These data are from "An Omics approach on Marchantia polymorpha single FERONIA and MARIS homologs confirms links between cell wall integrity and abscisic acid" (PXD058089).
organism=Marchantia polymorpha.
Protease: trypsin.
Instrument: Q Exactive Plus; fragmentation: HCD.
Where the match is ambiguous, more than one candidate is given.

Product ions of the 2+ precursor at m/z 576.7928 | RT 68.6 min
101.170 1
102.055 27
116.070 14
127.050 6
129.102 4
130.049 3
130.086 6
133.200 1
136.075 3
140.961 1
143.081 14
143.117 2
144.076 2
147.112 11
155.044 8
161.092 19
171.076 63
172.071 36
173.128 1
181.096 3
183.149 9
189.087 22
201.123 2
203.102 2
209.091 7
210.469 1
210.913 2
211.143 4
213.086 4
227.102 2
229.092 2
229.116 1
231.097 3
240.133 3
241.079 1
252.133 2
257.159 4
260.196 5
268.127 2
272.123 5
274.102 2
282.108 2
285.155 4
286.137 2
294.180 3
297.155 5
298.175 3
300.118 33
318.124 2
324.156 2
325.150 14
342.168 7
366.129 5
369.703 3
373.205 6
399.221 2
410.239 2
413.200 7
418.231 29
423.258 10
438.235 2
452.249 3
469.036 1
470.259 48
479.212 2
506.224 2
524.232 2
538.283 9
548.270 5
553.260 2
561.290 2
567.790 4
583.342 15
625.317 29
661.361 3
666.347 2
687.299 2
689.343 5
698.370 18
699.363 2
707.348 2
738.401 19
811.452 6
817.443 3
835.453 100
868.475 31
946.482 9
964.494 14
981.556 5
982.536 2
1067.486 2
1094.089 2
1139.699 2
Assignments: 835.453 [y7]; 171.076 [b2-H2O]; 300.118 [b3-H2O]; 418.231 [y7²⁺]; 625.317 [y5]; 102.055 [Imm-E]; 189.087 [b2]; 161.092 [a2]; 738.401 [y6]; 964.494 [y8]; 147.112 [y1]; 423.258 [y3]; 946.482 [y8-H2O]; 538.283 [y4]; 183.149 [internal PL-CO]; 209.091 [internal EP-H2O]; 413.200 [internal PLSD]; 130.086 [y1-NH3]; 260.196 [y2]; 366.129 [internal SDY]; 211.143 [internal PL]; 129.102 [y1-H2O]; 567.790 [precursor-H2O²⁺]; 213.086 [internal TE-H2O]; 231.097 [internal TE]; 817.443 [y7-H2O]; 136.075 [Imm-Y]; 298.175 [internal PLS]; 369.703 [y6²⁺]; 479.212 [internal LSDY]; 203.102 [internal TE-CO]; 227.102 [internal EP]; 201.123 [internal LS]; 173.128 [internal LS-CO]
Peptide: STEPLSDYLK - confident
Mods: none | Calculated mass: 1151.5710 Da | Mass error: +0.0 ppm | Intensity explained: 59% | Bonds covered: 8 of 9 | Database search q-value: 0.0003 | Protein: Carbamoyl phosphate synthase small chain, chloroplastic (AXG93_3846s1130, A0A176VJ68) | Position in protein: 168-177 | Protein's organism: Marchantia polymorpha | Neutral mass: 1151.571 Da | Residues whose order the peaks leave open: S1-T2
Looks chimeric with: GNLGIDLPPEK [z=2] - 172.071 [b2]; 285.155 [b3]; 373.205 [y3]; 470.259 [y4]; 583.342 [y5]; 698.370 [y6]; 811.452 [y7]; 868.475 [y8]; 981.556 [y9]